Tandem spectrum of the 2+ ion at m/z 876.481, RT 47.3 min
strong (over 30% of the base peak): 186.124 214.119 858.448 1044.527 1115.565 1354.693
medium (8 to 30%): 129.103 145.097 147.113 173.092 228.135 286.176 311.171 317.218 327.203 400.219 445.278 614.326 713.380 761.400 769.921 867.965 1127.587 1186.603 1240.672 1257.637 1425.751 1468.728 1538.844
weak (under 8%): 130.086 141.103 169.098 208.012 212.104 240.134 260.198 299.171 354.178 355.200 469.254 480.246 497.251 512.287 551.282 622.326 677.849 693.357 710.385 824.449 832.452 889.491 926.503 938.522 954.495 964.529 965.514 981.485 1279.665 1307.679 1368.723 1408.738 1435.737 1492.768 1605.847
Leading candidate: NVIGQIYSRFEGAGLK (0.99)
Share of listed intensity explained: 51%
Assignments:
- b8-NH3, 858.448
- b2, 214.119
- a2, 186.124
- y13, 1425.751
- y14^2, 769.921
- y10, 1127.587
- y1, 147.113
- y5, 445.278
- y14, 1538.844
- y11, 1240.672
- y3, 317.218
- b3, 327.203
- p-NH3^2, 867.965
- y1-H2O, 129.103
- y13^2, 713.380
- y14-NH3^2, 761.400
- int IGQ, 299.171
- y1-NH3, 130.086
- y9, 964.529
- b11, 1307.679
- y13-NH3, 1408.738
- b14, 1492.768
- b15, 1605.847
- b13, 1435.737
- b5, 512.287
- y12, 1368.723
- y2, 260.198
Probably co-isolated: TALNPAAAWPFPTGSRP, charge 2, m/z 877.46; its peaks: b2 173.092, b3 286.176, b4 400.219, y6 614.326, b8 710.385, y9 1044.527, y10 1115.565, y11 1186.603, y12 1257.637, y13 1354.693, y14 1468.728

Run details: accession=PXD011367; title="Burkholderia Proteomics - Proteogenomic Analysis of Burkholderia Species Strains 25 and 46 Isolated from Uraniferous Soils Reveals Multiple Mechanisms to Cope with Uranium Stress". Sample origin: Burkholderia sp. H5.7(2011). Conditions of this sample: strain: SRS-46; genome: SAMN08567954; material: cells; treatment: untreated (no uranium); dose: 0 µM uranium; time: 1 day; medium: 4 M medium with 0.04% yeast extract. The proteins were cleaved with trypsin. The instrument used was Q Exactive.